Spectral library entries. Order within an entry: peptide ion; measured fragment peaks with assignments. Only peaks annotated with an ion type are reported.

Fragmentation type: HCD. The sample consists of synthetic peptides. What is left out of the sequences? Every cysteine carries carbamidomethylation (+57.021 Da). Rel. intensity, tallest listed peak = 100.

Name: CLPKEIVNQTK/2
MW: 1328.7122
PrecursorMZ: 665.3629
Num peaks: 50
101.071 1 imm. Q
129.102 20 y1-18
130.086 3 y1-17
133.043 5 a1
147.113 7 y1
226.155 21 internal PK
230.149 1 y2-18
243.109 3 internal NQ
246.127 100 a2
248.160 10 y2
274.122 21 b2
337.188 1 internal PKE-18
344.156 1 internal NQT
355.198 6 internal PKE
358.206 2 y3-18
359.192 2 y3-17
376.218 3 y3
468.283 5 internal LPKE
471.767 1 y8-17^2
473.237 2 y4-17
480.278 10 y8^2
490.261 13 y4
519.801 3 y9-18^2
520.297 6 y9-17^2
528.806 67 y9^2
541.788 2 b9^2
567.350 8 internal PKEIV
571.323 1 y5-18
572.306 1 y5-17
585.351 2 y10^2
589.330 13 y5
610.302 2 b5-18
628.316 3 b5
656.360 5 parent-18^2
656.853 10 parent-17^2
681.390 3 internal PKEIVN
702.415 11 y6
741.396 3 b6
813.454 4 y7-18
814.436 3 y7-17
831.459 28 y7
840.464 4 b7
941.537 1 y8-18
942.518 2 y8-17
954.507 2 b8
959.551 9 y8
1038.586 4 y9-18
1039.577 9 y9-17
1056.604 67 y9
1082.576 1 b9
Probability: 99%

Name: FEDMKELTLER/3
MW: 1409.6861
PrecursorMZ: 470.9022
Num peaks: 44
120.081 100 imm. F
158.092 1 y1-17
175.119 14 y1
187.144 2 internal LT-28
215.139 2 internal LT
219.080 6 internal DM-28
227.066 2 internal ED-18
245.076 6 internal ED
247.075 1 internal DM
249.123 36 a2
260.142 7 internal MK
277.118 10 b2
287.133 2 y2-17
304.161 10 y2
375.171 2 internal DMK
376.115 1 internal EDM
389.185 3 internal MKE
392.144 9 b3
400.219 1 y3-17
417.245 19 y3
435.754 2 y7-18^2
436.247 4 y7-17^2
444.761 16 y7^2
500.284 1 y4-18
502.271 2 internal MKEL
504.211 6 internal EDMK
510.281 13 y8^2
518.293 39 y4
523.187 1 b4
558.788 3 y9-18^2
559.282 2 y9-17^2
567.795 14 y9^2
613.367 2 y5-18
623.311 16 y10-18^2
631.377 37 y5
632.314 9 y10^2
742.410 9 y6-18
760.419 52 y6
762.306 1 b6-18
780.322 4 b6
870.506 1 y7-18
871.493 2 y7-17
888.516 14 y7
1019.554 1 y8
Probability: 99%

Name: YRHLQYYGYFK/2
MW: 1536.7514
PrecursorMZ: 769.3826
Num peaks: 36
120.081 31 imm. F
129.102 33 y1-18
130.086 18 y1-17
136.076 35 imm. Y
147.113 53 y1
276.171 18 y2-18
294.181 100 y2
303.144 21 b2-17
320.172 26 b2
384.158 5 internal YYG
431.218 5 b6^2
440.207 4 b3-17
457.243 22 y3
512.750 11 b7^2
514.266 47 y4
541.263 61 b8^2
570.316 19 b4
622.795 49 b9^2
677.329 28 y5
681.341 4 b5-17
696.329 31 b10^2
698.371 37 b5
760.373 29 parent-18^2
760.873 85 parent-17^2
833.443 6 a6
840.391 29 y6
861.436 25 b6
968.445 13 y7
996.509 10 a7
1024.497 32 b7
1081.521 59 b8
1216.594 29 a9
1218.597 27 y9
1244.587 86 b9
1363.661 16 a10
1391.654 43 b10
Probability: 95%

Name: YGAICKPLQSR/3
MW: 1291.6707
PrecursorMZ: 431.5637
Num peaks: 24
133.043 7 imm. C(cam)
136.076 85 imm. Y
175.119 8 y1
193.097 7 a2
221.092 21 b2
242.150 5 internal LQ
262.150 3 y2
274.123 5 internal IC
289.132 16 internal CK
292.129 9 b3
300.676 3 y5^2
364.725 5 y6^2
390.208 5 y3
402.180 4 internal GAIC
425.560 4 parent-18^3
425.888 7 parent-17^3
426.235 5 internal PLQS
444.739 29 y7^2
501.281 21 y8^2
536.799 30 y9^2
565.311 100 y10^2
600.346 64 y5
728.440 14 y6
888.471 13 y7
Probability: 99%